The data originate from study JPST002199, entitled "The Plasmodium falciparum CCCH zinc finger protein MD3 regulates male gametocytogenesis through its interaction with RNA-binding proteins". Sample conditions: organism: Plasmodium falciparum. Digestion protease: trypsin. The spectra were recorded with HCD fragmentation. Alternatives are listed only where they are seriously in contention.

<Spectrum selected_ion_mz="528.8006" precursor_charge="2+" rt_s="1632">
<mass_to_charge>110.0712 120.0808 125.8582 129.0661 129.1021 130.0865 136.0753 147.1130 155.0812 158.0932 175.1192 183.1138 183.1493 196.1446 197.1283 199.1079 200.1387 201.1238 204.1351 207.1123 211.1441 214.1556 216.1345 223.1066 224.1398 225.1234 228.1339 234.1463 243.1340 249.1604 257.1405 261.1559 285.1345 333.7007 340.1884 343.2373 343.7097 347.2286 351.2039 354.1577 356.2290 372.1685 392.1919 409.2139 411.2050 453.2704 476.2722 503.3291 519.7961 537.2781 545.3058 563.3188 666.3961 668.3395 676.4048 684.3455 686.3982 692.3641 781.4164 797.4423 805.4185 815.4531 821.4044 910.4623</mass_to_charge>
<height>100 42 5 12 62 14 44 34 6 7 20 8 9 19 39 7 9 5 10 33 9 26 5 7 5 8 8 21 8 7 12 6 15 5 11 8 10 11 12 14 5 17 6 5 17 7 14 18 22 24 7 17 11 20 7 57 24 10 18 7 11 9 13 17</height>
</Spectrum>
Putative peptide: QIEPIEISK
Posterior probability: 99%
Could also be: none
Monoisotopic mass: 1055.5863 Da
Precursor error: +0.4 ppm
Matched intensity: 30%
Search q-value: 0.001
Observed mass: 1055.587 Da
Peak labels:
| m/z | ion |
|---|---|
| 129.10 | y(1)-H2O |
| 130.09 | y(1)-NH3 |
| 147.11 | y(1) |
| 214.16 | a(2) |
| 216.13 | y(2)-H2O |
| 224.14 | b(2)-H2O |
| 225.12 | b(2)-NH3 |
| 234.15 | y(2) |
| 340.19 | internal IEP |
| 343.71 | y(6)++ |
| 347.23 | y(3) |
| 453.27 | internal IEPI |
| 476.27 | y(4) |
| 519.80 | parent-H2O++ |
| 563.32 | b(5)-H2O |
| 686.40 | y(6) |
| 692.36 | b(6)-H2O |
| 797.44 | y(7)-H2O |
| 815.45 | y(7) |
Looks chimeric with: KALSYLEDYSLRK (3+), giving b(2) 200.14, y(4) 503.33, y(5) 666.40, b(6) 676.40, y(6) 781.42, y(7) 910.46